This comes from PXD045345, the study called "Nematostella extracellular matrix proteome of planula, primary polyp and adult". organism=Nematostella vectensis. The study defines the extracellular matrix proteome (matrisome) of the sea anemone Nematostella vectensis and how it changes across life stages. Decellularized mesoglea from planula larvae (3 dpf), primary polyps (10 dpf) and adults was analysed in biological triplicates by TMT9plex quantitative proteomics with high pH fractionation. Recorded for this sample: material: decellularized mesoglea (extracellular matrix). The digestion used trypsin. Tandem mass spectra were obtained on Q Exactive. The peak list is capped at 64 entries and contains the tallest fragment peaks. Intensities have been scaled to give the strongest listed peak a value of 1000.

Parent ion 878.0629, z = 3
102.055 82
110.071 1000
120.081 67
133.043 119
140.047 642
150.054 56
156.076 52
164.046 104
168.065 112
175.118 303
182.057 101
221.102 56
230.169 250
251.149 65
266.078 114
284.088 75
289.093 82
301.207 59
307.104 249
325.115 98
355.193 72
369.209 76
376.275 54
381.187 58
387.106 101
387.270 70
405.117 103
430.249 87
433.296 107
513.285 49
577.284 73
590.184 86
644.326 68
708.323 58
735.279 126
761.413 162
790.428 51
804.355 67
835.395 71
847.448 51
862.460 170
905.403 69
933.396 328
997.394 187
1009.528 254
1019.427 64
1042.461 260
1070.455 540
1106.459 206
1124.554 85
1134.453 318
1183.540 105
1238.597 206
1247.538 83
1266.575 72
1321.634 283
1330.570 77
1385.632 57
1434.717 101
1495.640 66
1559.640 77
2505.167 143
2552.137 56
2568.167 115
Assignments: y1 (175.118) | y3 (387.270) | y7 (761.413) | y8 (862.460) | y9 (1009.528) | y10 (1124.554) | y11 (1238.597) | y12 (1385.632) | b1 (301.207) | b2 (430.249) | b3 (577.284) | b4 (708.323) | b6 (997.394) | b7 (1134.453) | b8 (1247.538) | y12-CH4SO (1321.634) | y13-CH4SO (1434.717) | b3-CH4SO (513.285) | b4-CH4SO (644.326) | b5-CH4SO (804.355) | b6-CH4SO (933.396) | b7-CH4SO (1070.455) | b8-CH4SO (1183.540) | b9-CH4SO (1330.570) | b11-CH4SO (1559.640) | a7 (1106.459) | imm(E) (102.055) | imm(H) (110.071) | imm(F) (120.081) | imm(C(cam)) (133.043) | whole tag (230.169)
Match: [TMT6plex]-AEM[Oxidation]MC[Carbamidomethyl]EHLM[Oxidation]NDFTGTSEVLR [0.95]
Chemical formula: C105[13C]4H175N28[15N]O38S4; Calculated mass: 2631.1640 Da; Precursor error: +1.1 ppm; Share of listed intensity explained: 61%; Cleavages seen: 14 of 19; Species: Nematostella vectensis